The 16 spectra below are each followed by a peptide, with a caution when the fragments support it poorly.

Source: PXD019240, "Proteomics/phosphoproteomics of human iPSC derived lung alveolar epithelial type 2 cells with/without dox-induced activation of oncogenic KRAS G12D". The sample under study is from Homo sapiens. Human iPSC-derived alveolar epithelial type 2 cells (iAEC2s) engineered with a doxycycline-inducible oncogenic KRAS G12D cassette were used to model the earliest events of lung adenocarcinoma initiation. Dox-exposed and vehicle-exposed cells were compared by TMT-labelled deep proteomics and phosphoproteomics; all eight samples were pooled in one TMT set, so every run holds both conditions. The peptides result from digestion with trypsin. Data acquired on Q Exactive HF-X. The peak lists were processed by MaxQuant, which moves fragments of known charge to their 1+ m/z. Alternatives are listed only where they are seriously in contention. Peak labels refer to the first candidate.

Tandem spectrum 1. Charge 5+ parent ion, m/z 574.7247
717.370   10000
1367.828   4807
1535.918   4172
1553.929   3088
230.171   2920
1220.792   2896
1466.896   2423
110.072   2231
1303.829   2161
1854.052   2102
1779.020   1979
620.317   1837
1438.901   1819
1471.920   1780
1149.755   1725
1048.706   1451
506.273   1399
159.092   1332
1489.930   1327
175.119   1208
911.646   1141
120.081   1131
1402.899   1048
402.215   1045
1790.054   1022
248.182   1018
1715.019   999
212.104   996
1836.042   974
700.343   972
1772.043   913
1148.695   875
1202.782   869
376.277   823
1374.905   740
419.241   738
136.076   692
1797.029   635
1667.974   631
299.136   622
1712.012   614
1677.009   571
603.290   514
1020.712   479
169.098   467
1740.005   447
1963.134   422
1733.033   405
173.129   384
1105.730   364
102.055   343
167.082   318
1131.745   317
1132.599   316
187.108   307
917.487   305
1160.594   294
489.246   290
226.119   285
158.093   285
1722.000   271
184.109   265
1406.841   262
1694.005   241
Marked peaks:
717.370,y6
1367.828,b8
1535.918,b10-H2O
1553.929,b10
230.171,intact tag
1220.792,b7
1466.896,b9
110.072,Imm-H
1303.829,b8-CH4SO
1854.052,b13
1779.020,b12-H2O
620.317,y5
1438.901,a9
1149.755,b6
1048.706,b5
506.273,y4
159.092,Imm-W
1489.930,b10-CH4SO
175.119,y1
911.646,b4
120.081,Imm-F
1402.899,b9-CH4SO
402.215,y3-NH3
1790.054,b13-CH4SO
212.104,int(PN)
1836.042,b13-H2O
700.343,y6-NH3
1202.782,b7-H2O
419.241,y3
1797.029,b12
299.136,int(PNS)
1712.012,a11
603.290,y5-NH3
1020.712,a5
169.098,int(VS-H2O)
1740.005,b11
1733.033,b12-CH4SO
1131.745,b6-H2O
187.108,int(VS)
917.487,y8
489.246,y4-NH3
158.093,y1-NH3
1722.000,b11-H2O
184.109,int(PN-CO)
Possible identities:
1) K(+229.16)PVK(+229.16)HTAM(+15.99)VSWGGVSIPNSPFR 99%
Monoisotopic mass: 2868.5838 Da | Protein match: Filamin-A (FLNA, P21333) | Location: 739-760 | Precursor neutral mass: 2868.587 Da

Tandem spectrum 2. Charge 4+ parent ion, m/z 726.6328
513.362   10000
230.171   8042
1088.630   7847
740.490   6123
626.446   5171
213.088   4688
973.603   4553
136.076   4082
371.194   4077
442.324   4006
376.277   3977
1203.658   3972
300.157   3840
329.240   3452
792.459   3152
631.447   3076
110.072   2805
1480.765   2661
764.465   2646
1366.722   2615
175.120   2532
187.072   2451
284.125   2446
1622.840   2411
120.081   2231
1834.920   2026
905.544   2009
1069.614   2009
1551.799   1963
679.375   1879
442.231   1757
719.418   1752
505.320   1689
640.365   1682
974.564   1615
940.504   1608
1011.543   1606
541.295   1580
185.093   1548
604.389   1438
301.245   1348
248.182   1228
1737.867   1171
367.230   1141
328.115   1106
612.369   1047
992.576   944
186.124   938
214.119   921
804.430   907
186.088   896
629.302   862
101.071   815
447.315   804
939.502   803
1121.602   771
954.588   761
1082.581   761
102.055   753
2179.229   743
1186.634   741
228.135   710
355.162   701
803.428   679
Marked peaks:
513.362,b3
230.171,intact tag
1088.630,y7
740.490,b5
626.446,b4
213.088,int(DP)
973.603,y6
136.076,Imm-Y
442.324,b2
1203.658,y8
329.240,b1
631.447,y3
1480.765,y10
1366.722,y9
175.120,y1
187.072,int(DA)
284.125,int(PDA)
1622.840,y12
1834.920,y14
1069.614,b8
1551.799,y11
442.231,int(INVD)
185.093,int(DP-CO)
301.245,a1
1737.867,y13
328.115,int(DDP)
186.124,int(NV-CO)
214.119,int(NV)
186.088,int(AN)
954.588,b7
1186.634,y8-NH3
228.135,int(IN)
355.162,int(PDAA)
Possible identities:
1) (+229.16)-VIAINVDDPDAANYN(+0.98)DINDVK(+229.16)R 99%
Monoisotopic mass: 2902.5078 Da | Protein match: Inorganic pyrophosphatase (PPA1, Q15181) | Location: 156-177 | Precursor neutral mass: 2902.502 Da

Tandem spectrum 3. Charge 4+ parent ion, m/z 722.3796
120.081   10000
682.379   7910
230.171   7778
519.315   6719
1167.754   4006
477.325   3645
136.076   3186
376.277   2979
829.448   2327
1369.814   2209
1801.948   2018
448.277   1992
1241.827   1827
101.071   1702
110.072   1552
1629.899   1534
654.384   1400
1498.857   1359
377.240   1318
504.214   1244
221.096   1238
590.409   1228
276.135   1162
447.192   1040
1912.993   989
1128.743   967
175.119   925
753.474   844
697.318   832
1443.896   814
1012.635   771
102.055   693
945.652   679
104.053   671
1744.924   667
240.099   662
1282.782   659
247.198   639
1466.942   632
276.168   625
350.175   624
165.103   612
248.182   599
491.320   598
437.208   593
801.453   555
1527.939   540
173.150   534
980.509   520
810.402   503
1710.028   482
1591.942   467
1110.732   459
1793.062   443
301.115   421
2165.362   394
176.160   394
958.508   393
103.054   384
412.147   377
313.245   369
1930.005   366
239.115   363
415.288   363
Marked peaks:
120.081,Imm-F
682.379,b4
230.171,intact tag
519.315,b3
1167.754,y6
477.325,y2
136.076,Imm-Y
376.277,y1
829.448,b5
1369.814,y8
1801.948,y12
448.277,b2
101.071,Imm-Q
1629.899,y10
654.384,a4
1498.857,y9
377.240,b1
590.409,y3
276.135,int(FQ)
1912.993,y13-NH3
753.474,y4
102.055,Imm-E
104.053,Imm-M
1744.924,y11
1282.782,y7
491.320,a3
801.453,a5
1110.732,y5
301.115,int(QGD)
1930.005,y13
415.288,int(GK(+229.16))
Possible identities:
1) (+229.16)-FAAYFQQGDMESN(+0.98)GK(+229.16)YITK(+229.16) 99%
Monoisotopic mass: 2885.4878 Da | Protein match: Glucose-6-phosphate isomerase (GPI, P06744) | Location: 348-366 | Precursor neutral mass: 2885.489 Da

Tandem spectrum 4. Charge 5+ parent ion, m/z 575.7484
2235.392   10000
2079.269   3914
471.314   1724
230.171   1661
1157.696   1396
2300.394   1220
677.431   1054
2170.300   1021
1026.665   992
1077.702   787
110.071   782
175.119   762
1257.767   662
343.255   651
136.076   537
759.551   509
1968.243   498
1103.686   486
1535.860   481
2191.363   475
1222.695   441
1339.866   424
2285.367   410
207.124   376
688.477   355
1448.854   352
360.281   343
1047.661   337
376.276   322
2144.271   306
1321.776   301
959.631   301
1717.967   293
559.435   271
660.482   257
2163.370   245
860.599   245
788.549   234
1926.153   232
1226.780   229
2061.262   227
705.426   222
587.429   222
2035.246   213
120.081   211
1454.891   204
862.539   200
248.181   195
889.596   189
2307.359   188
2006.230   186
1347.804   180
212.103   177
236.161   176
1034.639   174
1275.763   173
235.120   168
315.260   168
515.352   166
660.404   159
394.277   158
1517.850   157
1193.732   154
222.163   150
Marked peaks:
471.314,b2
230.171,intact tag
677.431,a4
2170.300,y16
1026.665,y7
110.071,Imm-H
175.119,y1
343.255,b1
1968.243,y14
1535.860,b10
1339.866,y10
1321.776,b8
1717.967,b12-H2O
1226.780,y9
705.426,b4
1454.891,y11
2307.359,y17
315.260,a1
515.352,y2-NH3
1517.850,b10-H2O
Possible identities:
1) (+229.16)-LQPHSN(+0.98)GK(+229.16)VDLSLPNIGIK(+229.16)R 98%
Monoisotopic mass: 2873.7059 Da | Protein match: Mevalonate kinase (MVK, Q03426) | Location: 41-60 | Precursor neutral mass: 2873.706 Da

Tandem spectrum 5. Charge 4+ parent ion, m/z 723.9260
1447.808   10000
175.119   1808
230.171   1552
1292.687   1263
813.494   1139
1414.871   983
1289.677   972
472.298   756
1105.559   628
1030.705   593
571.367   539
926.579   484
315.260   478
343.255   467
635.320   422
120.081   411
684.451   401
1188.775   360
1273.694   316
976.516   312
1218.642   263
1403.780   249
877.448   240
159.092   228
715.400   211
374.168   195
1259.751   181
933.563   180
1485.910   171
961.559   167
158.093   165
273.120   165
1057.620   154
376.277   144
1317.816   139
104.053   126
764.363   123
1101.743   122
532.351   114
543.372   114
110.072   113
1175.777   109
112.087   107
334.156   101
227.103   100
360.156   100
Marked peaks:
230.171,intact tag
1414.871,y9
472.298,y9 3+
1030.705,y5
120.081,Imm-F
1188.775,y7
159.092,Imm-W
933.563,a6
1485.910,y10
961.559,b6
1057.620,b7-NH3
376.277,y1
1317.816,y8
1101.743,y6
Possible identities:
1) (+229.16)-KEDLVFIFWAPESAPLK(+229.16)SK(+229.16) 90%
Monoisotopic mass: 2891.6769 Da | Precursor neutral mass: 2891.675 Da

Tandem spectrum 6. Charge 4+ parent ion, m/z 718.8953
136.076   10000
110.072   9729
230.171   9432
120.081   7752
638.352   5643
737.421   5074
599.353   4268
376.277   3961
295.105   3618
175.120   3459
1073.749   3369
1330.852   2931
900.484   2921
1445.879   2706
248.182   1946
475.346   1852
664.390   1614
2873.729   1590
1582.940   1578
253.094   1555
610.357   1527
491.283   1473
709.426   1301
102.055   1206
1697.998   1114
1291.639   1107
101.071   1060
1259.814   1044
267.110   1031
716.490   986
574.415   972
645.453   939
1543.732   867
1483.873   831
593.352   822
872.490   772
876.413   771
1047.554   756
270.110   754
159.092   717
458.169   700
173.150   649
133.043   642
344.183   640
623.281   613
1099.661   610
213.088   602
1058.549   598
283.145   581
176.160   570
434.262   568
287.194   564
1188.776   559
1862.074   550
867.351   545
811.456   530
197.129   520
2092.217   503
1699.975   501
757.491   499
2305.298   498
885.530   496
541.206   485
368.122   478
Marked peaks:
136.076,Imm-Y
110.072,Imm-H
230.171,intact tag
120.081,Imm-F
638.352,b4
737.421,b5
376.277,y1
1073.749,y6
1330.852,y9
900.484,b6
1445.879,y10
475.346,y2
1582.940,y11
253.094,int(N(+0.98)H)
610.357,a4
491.283,b3
709.426,a5
101.071,Imm-Q
1259.814,y8
716.490,y5
574.415,y3
645.453,y4
872.490,a6
1047.554,b7
434.262,b2
287.194,b1
1188.776,y7
368.122,int(N(+0.98)HD)
Possible identities:
1) (+229.16)-GFGFVYFQN(+0.98)HDAADK(+229.16)AAVVK(+229.16) 70%
2) (+229.16)-GFGFVYFQ(+0.98)NHDAADK(+229.16)AAVVK(+229.16) 20%
Protein match: Heterogeneous nuclear ribonucleoprotein A0 (HNRNPA0, Q13151) | Location: 140-159 | Precursor neutral mass: 2871.552 Da

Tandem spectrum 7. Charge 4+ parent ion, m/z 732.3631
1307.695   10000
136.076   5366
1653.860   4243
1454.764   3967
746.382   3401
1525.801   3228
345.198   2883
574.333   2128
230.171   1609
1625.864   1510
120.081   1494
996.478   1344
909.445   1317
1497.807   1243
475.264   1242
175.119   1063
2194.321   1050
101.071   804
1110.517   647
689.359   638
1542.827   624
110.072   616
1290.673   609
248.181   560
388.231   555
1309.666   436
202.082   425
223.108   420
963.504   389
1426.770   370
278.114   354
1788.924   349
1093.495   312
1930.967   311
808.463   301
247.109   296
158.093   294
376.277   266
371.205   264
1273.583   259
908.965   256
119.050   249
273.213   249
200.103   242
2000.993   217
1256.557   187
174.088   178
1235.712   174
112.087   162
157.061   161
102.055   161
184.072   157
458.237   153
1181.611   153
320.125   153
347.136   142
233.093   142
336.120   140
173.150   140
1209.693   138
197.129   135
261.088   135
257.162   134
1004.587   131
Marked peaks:
1307.695,b10
136.076,Imm-Y
1653.860,b13
1454.764,b11
746.382,y8
1525.801,b12
345.198,b1
574.333,y6
230.171,intact tag
1625.864,a13
120.081,Imm-F
996.478,y10
909.445,y9
1497.807,a12
475.264,y5
175.119,y1
101.071,Imm-Q
1110.517,y11
689.359,y7
110.072,Imm-H
1290.673,b10-NH3
388.231,y4
202.082,int(NS)
1426.770,a11
278.114,int(YN)
1093.495,y11-NH3
1930.967,b15
808.463,b5
158.093,y1-NH3
371.205,y4-NH3
1273.583,y12
908.965,b14 2+
200.103,int(AQ)
1256.557,y12-NH3
174.088,int(NS-CO)
112.087,Imm-R-NH3
184.072,int(NS-H2O)
458.237,y5-NH3
336.120,int(YGD)
197.129,int(PV)
257.162,y2-NH3
1004.587,b7
Possible identities:
1) (+229.16)-N(+0.98)GLHRPVSTDFAQYNSYGDVSGGVR 98%
Monoisotopic mass: 2925.4208 Da | Protein match: Actin-binding LIM protein 1 (ABLIM1, O14639) | Location: 662-686 | Precursor neutral mass: 2925.423 Da

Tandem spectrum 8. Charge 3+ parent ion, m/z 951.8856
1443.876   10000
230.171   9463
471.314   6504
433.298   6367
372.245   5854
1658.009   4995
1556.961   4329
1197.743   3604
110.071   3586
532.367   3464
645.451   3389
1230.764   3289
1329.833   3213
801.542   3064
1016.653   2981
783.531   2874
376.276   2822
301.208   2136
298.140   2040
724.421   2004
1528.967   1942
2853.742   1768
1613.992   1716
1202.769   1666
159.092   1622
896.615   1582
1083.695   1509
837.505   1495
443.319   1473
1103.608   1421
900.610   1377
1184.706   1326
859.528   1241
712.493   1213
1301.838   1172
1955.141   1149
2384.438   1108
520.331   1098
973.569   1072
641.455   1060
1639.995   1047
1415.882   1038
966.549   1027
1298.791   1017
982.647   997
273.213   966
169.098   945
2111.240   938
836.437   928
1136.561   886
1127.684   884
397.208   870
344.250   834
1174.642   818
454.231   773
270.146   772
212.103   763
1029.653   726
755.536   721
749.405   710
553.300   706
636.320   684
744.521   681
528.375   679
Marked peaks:
230.171,intact tag
110.071,Imm-H
783.531,b6
376.276,y1
724.421,y5
896.615,b7
837.505,y6
1103.608,y8
1184.706,b10
712.493,b5
520.331,y3
641.455,b4
966.549,y7
1127.684,b9
1174.642,y9
755.536,a6
528.375,b3
Possible identities:
1) K(+229.16)GLIAAIC(+57.02)AGPTALLAHEIGFGSK(+229.16) 85%
2) (+229.16)-KGLIAAIC(+57.02)AGPTALLAHEIGFGSK(+229.16) 10%
Monoisotopic mass: 2852.6352 Da | Protein match: Parkinson disease protein 7 (PARK7, Q99497) | Location: 99-122 | Precursor neutral mass: 2852.635 Da

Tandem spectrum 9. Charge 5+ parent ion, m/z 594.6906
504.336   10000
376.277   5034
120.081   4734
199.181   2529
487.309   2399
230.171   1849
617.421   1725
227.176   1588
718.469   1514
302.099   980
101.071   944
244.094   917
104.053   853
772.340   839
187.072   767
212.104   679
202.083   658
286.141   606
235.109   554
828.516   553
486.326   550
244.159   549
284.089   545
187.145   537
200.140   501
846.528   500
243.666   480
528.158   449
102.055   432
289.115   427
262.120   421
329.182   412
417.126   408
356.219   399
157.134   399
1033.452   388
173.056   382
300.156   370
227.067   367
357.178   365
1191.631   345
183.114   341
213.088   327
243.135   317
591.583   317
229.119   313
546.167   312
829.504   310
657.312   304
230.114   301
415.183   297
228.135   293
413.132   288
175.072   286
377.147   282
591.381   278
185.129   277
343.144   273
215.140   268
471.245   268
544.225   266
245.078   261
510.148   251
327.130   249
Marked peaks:
504.336,y2
376.277,y1
120.081,Imm-F
199.181,a2
487.309,y2-NH3
230.171,intact tag
617.421,y3
227.176,b2
718.469,y4
302.099,int(EDG)
101.071,Imm-Q
244.094,int(GDA)
104.053,Imm-M
772.340,b7
187.072,int(GE)
212.104,int(QT-H2O)
202.083,int(SN)
286.141,int(LGD)
828.516,y5-H2O
486.326,y2-H2O
244.159,y2-NH3 2+
284.089,int(EDG-H2O)
187.145,int(TI-CO)
200.140,int(NL-CO)
846.528,y5
102.055,Imm-E
289.115,int(SSN)
262.120,int(FN)
417.126,int(DGED)
356.219,b3
157.134,int(AL-CO)
1033.452,b9
173.056,int(DG)
300.156,int(DAL)
227.067,int(ED-H2O)
357.178,int(LGDA)
243.135,int(LE)
229.119,int(LD)
829.504,y5-NH3
657.312,b6
230.114,int(QT)
415.183,int(LEDG)
228.135,int(NL)
175.072,int(SS)
377.147,int(DFN)
185.129,int(AL)
215.140,int(TI)
471.245,b4
245.078,int(ED)
Possible identities:
1) LLEDGEDFNLGDALDSSNSMQTIQK(+229.16) 90%
Monoisotopic mass: 2968.4175 Da | Protein match: Keratin, type I cytoskeletal 18 (KRT18, P05783) | Location: 383-407 | Precursor neutral mass: 2968.417 Da

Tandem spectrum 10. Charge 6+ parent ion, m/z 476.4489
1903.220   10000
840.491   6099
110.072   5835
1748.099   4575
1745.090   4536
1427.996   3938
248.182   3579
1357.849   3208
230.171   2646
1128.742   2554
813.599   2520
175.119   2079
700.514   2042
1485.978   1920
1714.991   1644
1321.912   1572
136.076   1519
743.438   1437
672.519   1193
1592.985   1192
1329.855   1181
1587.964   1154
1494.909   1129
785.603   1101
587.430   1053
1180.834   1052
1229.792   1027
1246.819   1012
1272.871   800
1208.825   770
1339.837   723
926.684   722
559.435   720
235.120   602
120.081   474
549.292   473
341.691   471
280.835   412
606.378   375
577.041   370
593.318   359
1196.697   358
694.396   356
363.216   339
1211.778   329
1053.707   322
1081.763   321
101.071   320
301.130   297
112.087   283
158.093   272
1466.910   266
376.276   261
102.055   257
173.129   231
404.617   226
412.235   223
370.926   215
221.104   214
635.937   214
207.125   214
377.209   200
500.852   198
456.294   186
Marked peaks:
110.072,Imm-H
1357.849,b8
230.171,intact tag
1128.742,b6
813.599,b3
175.119,y1
700.514,b2
1714.991,b11
136.076,Imm-Y
672.519,a2
1329.855,a8
1494.909,b9
785.603,a3
587.430,b1
1229.792,b7
1339.837,b8-H2O
926.684,b4
559.435,a1
593.318,int(PHTTR)
1211.778,b7-H2O
101.071,Imm-Q
112.087,Imm-R-NH3
158.093,y1-NH3
1466.910,a9
Possible identities:
1) (+229.16)-K(+229.16)LLISDTQHYGVTVPHTTRAR picked at isotope +2 90%
Monoisotopic mass: 2850.6234 Da | Protein match: MAGUK p55 subfamily member 7 (MPP7, Q5T2T1) | Location: 387-407 | Precursor neutral mass: 2852.650 Da (M+2 peak)

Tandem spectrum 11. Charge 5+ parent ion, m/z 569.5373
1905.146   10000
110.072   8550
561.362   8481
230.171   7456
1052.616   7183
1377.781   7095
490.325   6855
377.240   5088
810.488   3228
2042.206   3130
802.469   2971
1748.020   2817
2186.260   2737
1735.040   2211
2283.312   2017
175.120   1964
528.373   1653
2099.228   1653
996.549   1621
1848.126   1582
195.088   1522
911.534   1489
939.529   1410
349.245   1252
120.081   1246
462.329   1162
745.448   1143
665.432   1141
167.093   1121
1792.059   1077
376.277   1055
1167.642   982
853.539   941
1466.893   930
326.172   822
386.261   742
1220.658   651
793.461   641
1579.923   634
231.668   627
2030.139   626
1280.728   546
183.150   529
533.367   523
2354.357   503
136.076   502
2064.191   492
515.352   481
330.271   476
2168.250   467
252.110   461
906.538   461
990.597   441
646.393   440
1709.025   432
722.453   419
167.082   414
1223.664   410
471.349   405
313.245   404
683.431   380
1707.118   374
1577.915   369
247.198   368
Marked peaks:
1905.146,b14
110.072,Imm-H
561.362,b3
230.171,intact tag
1052.616,y6
1377.781,y9
490.325,b2
377.240,b1
810.488,y4
2042.206,y13
802.469,b6
2186.260,y15
1735.040,y10
2283.312,y16
175.120,y1
528.373,int(GLK(+229.16))
2099.228,y14
996.549,b8
1848.126,y11
195.088,int(GH)
911.534,a7
939.529,b7
349.245,a1
120.081,Imm-F
462.329,a2
745.448,b5
665.432,int(HGLK(+229.16))
167.093,int(GH-CO)
1792.059,b13
1167.642,y7
1466.893,b10
326.172,int(PLD)
793.461,y4-NH3
1280.728,y8
533.367,a3
2354.357,y17
515.352,y2-NH3
2168.250,y15-H2O
252.110,int(GHG)
646.393,y3-NH3
471.349,int(LK(+229.16))
683.431,int(K(+229.16)PLD)
Possible identities:
1) (+229.16)-FIAPSGHGLK(+229.16)PLDIEFMK(+229.16)R 99%
Monoisotopic mass: 2842.6500 Da | Protein match: Septin-7 (SEPTIN7, Q16181) | Location: 164-182 | Precursor neutral mass: 2842.650 Da

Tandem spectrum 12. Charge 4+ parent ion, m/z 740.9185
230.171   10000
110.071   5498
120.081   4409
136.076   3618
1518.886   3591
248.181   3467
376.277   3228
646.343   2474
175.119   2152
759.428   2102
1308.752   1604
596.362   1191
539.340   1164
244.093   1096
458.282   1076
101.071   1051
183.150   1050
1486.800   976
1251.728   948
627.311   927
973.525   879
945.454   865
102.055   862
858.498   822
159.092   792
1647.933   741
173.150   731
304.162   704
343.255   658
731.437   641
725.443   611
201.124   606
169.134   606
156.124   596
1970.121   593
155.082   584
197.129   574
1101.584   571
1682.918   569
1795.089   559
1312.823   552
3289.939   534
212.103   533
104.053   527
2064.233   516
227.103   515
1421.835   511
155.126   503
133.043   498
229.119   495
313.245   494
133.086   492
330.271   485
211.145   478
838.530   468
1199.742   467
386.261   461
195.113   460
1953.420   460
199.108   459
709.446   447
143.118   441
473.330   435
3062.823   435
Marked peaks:
230.171,intact tag
1518.886,y12
646.343,b3
175.119,y1
759.428,b4
1308.752,y10
458.282,b1
101.071,Imm-Q
1251.728,y9
627.311,y5
973.525,b6
102.055,Imm-E
858.498,b5
1647.933,y13
304.162,y2
731.437,a4
1970.121,y16-H2O
1101.584,b7
212.103,int(GPG)
104.053,Imm-M
1421.835,y11
Possible identities:
1) (+229.16)-K(+100.02)MGLVDQLVEPLGPGLK(+229.16)PPEER 90%
Monoisotopic mass: 2959.6458 Da | Protein match: Trifunctional enzyme subunit alpha, mitochondrial (HADHA, P40939) | Location: 214-235 | Precursor neutral mass: 2959.645 Da

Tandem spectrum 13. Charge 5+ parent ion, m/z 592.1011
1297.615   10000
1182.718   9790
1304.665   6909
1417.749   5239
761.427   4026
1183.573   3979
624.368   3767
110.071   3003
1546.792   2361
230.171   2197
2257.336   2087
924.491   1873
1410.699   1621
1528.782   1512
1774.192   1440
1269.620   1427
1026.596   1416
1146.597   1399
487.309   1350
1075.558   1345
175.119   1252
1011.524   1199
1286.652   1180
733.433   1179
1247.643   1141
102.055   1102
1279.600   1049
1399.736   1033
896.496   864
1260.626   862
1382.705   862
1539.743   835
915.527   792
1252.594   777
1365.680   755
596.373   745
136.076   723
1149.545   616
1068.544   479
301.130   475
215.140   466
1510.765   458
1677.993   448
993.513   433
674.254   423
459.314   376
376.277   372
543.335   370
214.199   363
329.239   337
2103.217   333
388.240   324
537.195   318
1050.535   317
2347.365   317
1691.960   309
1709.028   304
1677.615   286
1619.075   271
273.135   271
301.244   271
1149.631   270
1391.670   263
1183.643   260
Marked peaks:
1297.615,b10
1304.665,y9
1417.749,y10
761.427,b5
1183.573,b9
624.368,b4
110.071,Imm-H
1546.792,y11
230.171,intact tag
924.491,b6
1410.699,b11
1528.782,y11-H2O
1269.620,a10
1146.597,y7
487.309,b3
1075.558,y6
175.119,y1
1011.524,b7
1286.652,y9-H2O
733.433,a5
1247.643,y8
102.055,Imm-E
1279.600,b10-H2O
1399.736,y10-H2O
896.496,a6
1382.705,a11
1539.743,b12
915.527,y5
596.373,a4
136.076,Imm-Y
1068.544,b8
301.130,int(HY)
993.513,b7-H2O
459.314,a3
388.240,b2
1050.535,b8-H2O
273.135,int(HY-CO)
Possible identities:
1) (+229.16)-TGVHHYSGN(+0.98)NIELGTAC(+57.02)GK(+229.16)YYR 70%
2) (+229.16)-TGVHHYSGNN(+0.98)IELGTAC(+57.02)GK(+229.16)YYR 25%
Protein match: Large ribosomal subunit protein eL30 (RPL30, P62888) | Location: 69-90 | Precursor neutral mass: 2955.469 Da

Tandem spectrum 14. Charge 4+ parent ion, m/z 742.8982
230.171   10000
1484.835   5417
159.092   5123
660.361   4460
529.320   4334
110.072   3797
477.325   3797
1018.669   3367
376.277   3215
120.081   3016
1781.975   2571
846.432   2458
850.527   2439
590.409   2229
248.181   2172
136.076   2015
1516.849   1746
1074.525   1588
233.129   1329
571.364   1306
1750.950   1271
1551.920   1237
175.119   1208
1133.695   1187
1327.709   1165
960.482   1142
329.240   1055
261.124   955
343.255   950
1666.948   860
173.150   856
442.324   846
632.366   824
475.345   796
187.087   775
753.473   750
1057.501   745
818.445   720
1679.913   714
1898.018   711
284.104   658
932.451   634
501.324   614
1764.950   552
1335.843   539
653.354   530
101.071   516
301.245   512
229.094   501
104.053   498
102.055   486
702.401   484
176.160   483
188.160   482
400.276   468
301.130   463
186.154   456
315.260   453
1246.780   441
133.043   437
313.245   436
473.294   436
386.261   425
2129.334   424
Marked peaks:
230.171,intact tag
159.092,Imm-W
660.361,b4
529.320,b3
477.325,y2
376.277,y1
1781.975,y11
850.527,y5
590.409,y3
136.076,Imm-Y
1074.525,b7
233.129,int(PY-CO)
1551.920,y9
960.482,b6
261.124,int(PY)
343.255,b1
1666.948,y10
632.366,a4
753.473,y4
1057.501,b7-NH3
501.324,a3
1764.950,y11-NH3
1335.843,y7
101.071,Imm-Q
229.094,int(NN)
104.053,Imm-M
102.055,Imm-E
702.401,int(SEK(+229.16)Q)
400.276,b2
301.130,int(WN)
315.260,a1
Possible identities:
1) (+229.16)-LGEMWNNLN(+0.98)DSEK(+229.16)QPYITK(+229.16) 90%
Monoisotopic mass: 2967.5620 Da | Protein match: High mobility group protein B3 (HMGB3, O15347) | Location: 127-145 | Precursor neutral mass: 2967.564 Da

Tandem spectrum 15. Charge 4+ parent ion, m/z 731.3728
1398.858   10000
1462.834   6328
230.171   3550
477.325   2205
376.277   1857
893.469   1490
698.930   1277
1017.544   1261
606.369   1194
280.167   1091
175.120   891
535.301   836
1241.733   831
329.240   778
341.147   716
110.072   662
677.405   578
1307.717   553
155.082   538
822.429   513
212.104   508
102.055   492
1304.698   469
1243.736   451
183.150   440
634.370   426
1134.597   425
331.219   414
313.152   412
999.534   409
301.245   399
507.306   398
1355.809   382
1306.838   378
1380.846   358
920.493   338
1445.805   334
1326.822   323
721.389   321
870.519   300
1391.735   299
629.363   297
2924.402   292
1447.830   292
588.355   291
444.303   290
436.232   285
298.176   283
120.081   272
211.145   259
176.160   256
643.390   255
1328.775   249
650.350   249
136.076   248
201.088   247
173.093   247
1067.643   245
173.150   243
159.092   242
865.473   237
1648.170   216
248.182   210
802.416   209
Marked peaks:
230.171,intact tag
477.325,y2
376.277,y1
893.469,b9
1017.544,y8
606.369,y3
280.167,int(PLS-H2O)
535.301,b5
341.147,int(EPGG)
110.072,Imm-H
677.405,y4
822.429,b8
212.104,int(PGG)
102.055,Imm-E
634.370,b6
999.534,y8-H2O
507.306,a5
920.493,y7
588.355,y3-H2O
436.232,b4
298.176,int(PLS)
865.473,a9
Possible identities:
1) LGQHVVGMAPLSVGSLDDEPGGEAETK(+229.16) 90%
Monoisotopic mass: 2921.4643 Da | Protein match: Elongation factor Ts, mitochondrial (TSFM, P43897) | Location: 256-282 | Precursor neutral mass: 2921.462 Da

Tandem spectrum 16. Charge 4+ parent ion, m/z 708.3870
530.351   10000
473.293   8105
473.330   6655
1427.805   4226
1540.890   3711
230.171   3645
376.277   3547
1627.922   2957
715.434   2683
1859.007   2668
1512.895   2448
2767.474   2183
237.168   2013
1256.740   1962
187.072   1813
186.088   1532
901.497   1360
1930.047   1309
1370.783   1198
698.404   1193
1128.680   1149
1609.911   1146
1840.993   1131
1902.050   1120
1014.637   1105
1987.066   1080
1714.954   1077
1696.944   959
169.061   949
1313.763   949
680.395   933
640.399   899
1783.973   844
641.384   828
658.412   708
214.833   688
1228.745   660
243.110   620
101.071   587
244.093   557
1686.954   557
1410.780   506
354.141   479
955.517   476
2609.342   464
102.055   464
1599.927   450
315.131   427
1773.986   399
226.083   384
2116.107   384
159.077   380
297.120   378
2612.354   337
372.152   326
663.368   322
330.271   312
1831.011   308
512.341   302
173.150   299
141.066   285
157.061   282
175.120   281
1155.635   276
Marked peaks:
530.351,y3
473.293,b2
473.330,y2
1427.805,b10
1540.890,b11
230.171,intact tag
376.277,y1
1627.922,b12
715.434,y5
1859.007,b15
1512.895,a11
237.168,y2 2+
1256.740,b7
187.072,int(GE)
186.088,int(QG)
901.497,y7
1930.047,b16
1370.783,b9
698.404,y5-NH3
1128.680,b6
1609.911,b12-H2O
1840.993,b15-H2O
1902.050,a16
1014.637,b5
1987.066,b17
1714.954,b13
1696.944,b13-H2O
169.061,int(GE-H2O)
1313.763,b8
640.399,y4-H2O
1783.973,b14-H2O
641.384,y4-NH3
658.412,y4
1228.745,a7
243.110,int(NQ)
101.071,Imm-Q
244.093,int(GEG)
1686.954,a13
1410.780,b10-NH3
102.055,Imm-E
1599.927,a12
315.131,int(EGQ)
226.083,int(GEG-H2O)
2116.107,b18
159.077,int(GE-CO)
297.120,int(EGQ-H2O)
372.152,int(GEGQ)
330.271,a1
1831.011,a15
512.341,y3-H2O
Possible identities:
1) K(+229.16)DPSK(+229.16)NQGGGLSSSGAGEGQGPK(+229.16) 99%
Monoisotopic mass: 2829.5189 Da | Protein match: Bifunctional glutamate/proline--tRNA ligase (EPRS1, P07814) | Location: 987-1009 | Precursor neutral mass: 2829.519 Da